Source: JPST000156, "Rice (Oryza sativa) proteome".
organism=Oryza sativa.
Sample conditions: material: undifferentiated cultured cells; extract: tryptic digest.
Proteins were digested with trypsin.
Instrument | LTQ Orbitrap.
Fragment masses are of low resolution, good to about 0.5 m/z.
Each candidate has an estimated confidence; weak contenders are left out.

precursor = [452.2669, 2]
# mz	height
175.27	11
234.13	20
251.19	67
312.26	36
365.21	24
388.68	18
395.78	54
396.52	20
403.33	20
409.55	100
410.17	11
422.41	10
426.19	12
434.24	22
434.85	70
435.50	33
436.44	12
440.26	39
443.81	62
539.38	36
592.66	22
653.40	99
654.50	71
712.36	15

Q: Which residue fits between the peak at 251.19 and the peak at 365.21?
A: The spacing comes out at 114.02. That corresponds to asparagine (N), residue mass 114.04.

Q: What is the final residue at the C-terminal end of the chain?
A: R = arginine.

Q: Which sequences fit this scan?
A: LHNVKHR
Confidence: 99%

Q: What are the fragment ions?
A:
mz,ion
175.27,y1
234.13,b2-NH3
251.19,b2
312.26,y2
365.21,b3
395.78,y6 2+
440.26,y3
539.38,y4
653.40,y5
712.36,b6-NH3